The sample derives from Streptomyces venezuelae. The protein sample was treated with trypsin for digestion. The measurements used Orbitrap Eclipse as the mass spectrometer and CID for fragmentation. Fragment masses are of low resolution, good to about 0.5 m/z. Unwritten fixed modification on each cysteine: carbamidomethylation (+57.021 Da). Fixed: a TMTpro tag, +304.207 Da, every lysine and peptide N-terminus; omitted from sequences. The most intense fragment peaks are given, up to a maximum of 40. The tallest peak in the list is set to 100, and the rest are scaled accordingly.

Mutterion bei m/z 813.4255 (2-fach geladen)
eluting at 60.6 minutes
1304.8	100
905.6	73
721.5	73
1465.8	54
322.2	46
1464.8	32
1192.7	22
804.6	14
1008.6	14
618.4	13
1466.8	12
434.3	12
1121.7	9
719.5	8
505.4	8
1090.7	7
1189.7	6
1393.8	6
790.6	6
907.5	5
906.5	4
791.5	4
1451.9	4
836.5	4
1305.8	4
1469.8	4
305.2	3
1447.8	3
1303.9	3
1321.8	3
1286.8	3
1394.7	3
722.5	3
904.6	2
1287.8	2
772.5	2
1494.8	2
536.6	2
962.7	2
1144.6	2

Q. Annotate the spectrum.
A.
y2-NH3: 305.2
y2: 322.2
b1: 434.3
b2: 505.4
b3: 618.4
b4: 719.5
y6: 721.5
y6 M+1: 722.5
b5-H2O: 772.5
b5: 790.6
p-H2O^2+: 804.6
y7: 836.5
b6: 905.6
b6 M+1: 906.5
y8: 907.5
b7: 962.7
y9: 1008.6
b8: 1090.7
y10: 1121.7
b9: 1189.7
y11: 1192.7
b10-H2O: 1286.8
b10: 1304.8
b10 M+1: 1305.8
b11: 1451.9

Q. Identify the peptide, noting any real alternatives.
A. EALTADGQVDFR [firm, 99%]

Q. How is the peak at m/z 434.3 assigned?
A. The annotation at m/z 434.3 is b1, which stands for the first residue (E), charge 1+.